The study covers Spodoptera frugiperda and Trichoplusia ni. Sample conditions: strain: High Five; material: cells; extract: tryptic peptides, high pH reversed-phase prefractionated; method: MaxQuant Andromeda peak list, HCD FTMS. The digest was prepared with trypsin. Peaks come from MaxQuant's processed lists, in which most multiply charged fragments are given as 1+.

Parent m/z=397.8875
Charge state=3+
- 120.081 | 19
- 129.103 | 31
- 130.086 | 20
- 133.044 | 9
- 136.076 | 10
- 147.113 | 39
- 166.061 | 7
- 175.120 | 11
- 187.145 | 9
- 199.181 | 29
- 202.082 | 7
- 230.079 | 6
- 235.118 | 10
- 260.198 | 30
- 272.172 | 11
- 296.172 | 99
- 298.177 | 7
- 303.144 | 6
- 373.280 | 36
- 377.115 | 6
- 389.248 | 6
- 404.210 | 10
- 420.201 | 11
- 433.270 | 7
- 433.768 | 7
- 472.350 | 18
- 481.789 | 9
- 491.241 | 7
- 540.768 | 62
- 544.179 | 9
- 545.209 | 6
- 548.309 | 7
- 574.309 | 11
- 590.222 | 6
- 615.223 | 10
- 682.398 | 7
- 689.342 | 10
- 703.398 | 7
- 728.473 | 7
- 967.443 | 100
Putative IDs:
1) NDPHNAAVLLK	0.99
Elemental formula: C52H86N16O16
Mass error: -0.1 ppm
Observed mass: 1190.641 Da
Residues whose order the peaks leave open: N1-D2, N5-A7
Matched peaks: 147.11 [y1+], 260.20 [y2+], 373.28 [y3+], 187.15 [y3++], 472.35 [y4+], 728.47 [y7+], 433.27 [y8++], 481.79 [y9++], 230.08 [b2+], 129.10 [y1-H2O+], 130.09 [y1-NH3+], 202.08 [a2+], 420.20 [internal-PHNA], 491.24 [internal-PHNAA], 433.77 [y8++ 13C]